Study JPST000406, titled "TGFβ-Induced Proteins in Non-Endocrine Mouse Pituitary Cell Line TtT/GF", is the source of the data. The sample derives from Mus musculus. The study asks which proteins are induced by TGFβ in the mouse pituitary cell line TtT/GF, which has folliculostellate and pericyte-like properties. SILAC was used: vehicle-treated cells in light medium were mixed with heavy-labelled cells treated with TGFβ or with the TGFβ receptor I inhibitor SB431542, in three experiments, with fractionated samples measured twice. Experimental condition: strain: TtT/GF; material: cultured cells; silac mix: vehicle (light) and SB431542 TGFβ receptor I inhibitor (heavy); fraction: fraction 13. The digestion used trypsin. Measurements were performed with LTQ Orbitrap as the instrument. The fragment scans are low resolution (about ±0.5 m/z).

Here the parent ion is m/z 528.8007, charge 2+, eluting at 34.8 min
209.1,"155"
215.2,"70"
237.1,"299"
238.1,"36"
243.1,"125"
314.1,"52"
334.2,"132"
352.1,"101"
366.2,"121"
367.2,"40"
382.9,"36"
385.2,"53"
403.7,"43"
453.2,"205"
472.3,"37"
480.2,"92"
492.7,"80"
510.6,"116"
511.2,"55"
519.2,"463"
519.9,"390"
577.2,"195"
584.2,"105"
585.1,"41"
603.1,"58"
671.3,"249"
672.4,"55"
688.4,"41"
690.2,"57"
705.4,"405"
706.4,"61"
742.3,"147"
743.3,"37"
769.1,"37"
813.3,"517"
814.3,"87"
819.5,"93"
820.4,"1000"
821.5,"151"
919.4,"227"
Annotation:
a2	209.1
b2	237.1
b3-H2O	334.2
b3	352.1
y3	367.2
b4 or y4	480.2
parent-H2O 2+	519.9
b5	577.2
y6-NH3	688.4
b6	690.2
y6	705.4
y6 13C	706.4
y7	820.4
y7 13C	821.5
y8	919.4
Best candidate: HVDQPLSVR[Label:13C(6)] - 99%
Calculated mass: 1055.5819 Da; Precursor mass error: +4.7 ppm; Share of listed intensity explained: 53%; Cleavages seen: 5 of 8; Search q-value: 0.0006; Protein's organism: Mus musculus; Order not shown by the fragments: Q4-P5, S7-R9